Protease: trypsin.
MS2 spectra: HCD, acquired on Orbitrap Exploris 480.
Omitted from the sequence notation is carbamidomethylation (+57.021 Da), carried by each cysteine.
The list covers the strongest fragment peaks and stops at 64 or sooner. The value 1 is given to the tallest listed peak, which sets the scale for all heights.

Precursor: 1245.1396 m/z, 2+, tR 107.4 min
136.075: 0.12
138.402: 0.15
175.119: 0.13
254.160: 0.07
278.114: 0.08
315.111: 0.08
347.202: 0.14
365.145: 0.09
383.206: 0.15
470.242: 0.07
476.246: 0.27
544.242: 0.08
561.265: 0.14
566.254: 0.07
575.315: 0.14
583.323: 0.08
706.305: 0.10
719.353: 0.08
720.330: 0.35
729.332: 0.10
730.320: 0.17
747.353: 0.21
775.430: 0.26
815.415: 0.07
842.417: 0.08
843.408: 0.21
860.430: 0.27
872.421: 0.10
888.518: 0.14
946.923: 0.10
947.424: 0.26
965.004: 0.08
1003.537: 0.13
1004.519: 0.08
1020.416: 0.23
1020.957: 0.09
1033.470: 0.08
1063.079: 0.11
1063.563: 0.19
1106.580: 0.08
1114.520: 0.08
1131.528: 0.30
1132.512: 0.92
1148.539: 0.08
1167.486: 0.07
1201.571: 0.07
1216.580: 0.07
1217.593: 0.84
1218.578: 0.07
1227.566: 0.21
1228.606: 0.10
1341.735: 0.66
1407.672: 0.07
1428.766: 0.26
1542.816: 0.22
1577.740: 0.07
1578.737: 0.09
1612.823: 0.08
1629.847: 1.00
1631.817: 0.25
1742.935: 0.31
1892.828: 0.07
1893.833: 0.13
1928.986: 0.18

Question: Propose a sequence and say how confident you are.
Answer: YNSPVWISNSPIQDISLVEATR
Est. probability: 99%

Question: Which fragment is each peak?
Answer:
1629.85  y15
1341.74  y12
1742.94  y16
476.25  y4
860.43  b7
1428.77  y13
775.43  y7
1542.82  y14
1227.57  b11-H2O
747.35  b6
843.41  b7-NH3
1928.99  y17
730.32  b6-NH3
383.21  PVW internal
347.20  y3
561.27  b5
888.52  y8
575.32  y5
175.12  y1
1003.54  y9
136.08  imm(Y)
1063.08  y19(2+)
729.33  b6-H2O
365.15  b3
842.42  b7-H2O
1148.54  b10
719.35  a6
965.00  y17(2+)
583.32  PVWIS internal
1106.58  y20(2+)
544.24  b5-NH3
278.11  b2
1612.82  y15-NH3
470.24  SPVW internal
815.42  y15(2+)

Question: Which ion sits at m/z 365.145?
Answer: mz=365.145; ion=b3; description=the first 3 residues (YNS), charge 1+